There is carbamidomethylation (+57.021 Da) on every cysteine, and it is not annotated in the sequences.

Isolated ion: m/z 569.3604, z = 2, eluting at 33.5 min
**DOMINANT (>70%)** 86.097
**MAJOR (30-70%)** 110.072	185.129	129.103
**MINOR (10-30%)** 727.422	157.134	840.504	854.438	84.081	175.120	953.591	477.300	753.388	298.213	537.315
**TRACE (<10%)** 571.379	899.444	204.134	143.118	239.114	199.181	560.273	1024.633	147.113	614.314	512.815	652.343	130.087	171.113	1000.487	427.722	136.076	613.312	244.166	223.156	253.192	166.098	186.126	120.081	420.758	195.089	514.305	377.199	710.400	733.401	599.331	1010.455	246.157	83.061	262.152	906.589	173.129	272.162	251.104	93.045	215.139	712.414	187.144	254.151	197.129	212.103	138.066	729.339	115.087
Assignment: IALIGRPNVGK
Probability correct: 99%
Mods: none | Formula: C51H92N16O13 | Calculated monoisotopic mass: 1136.7030 Da | Bonds covered: 7 of 10 | Species: Streptomyces peucetius | Neutral mass: 1136.706 Da | Stretches of unproven order: G5-R6, P7-V9
Peaks accounted for: y1 (147.113), y2 (204.134), y5 (514.305), y7 (727.422), y8 (840.504), y8(2+) (420.758), y9 (953.591), y9(2+) (477.300), y10 (1024.633), y10(2+) (512.815), b2 (185.129), b3 (298.213), y1-H2O (129.103), y1-NH3 (130.087), y2-H2O (186.126), y7-NH3 (710.400), a2 (157.134), internal-IG-CO (143.118), internal-IG (171.113), internal-PN (212.103), K-NH3 immonium (84.081), L/I immonium (86.097)

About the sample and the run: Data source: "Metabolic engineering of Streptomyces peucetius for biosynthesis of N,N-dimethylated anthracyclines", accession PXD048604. Sample origin: Streptomyces peucetius subsp. caesius. Protease used: trypsin. Run on Q Exactive HF, fragmented with HCD.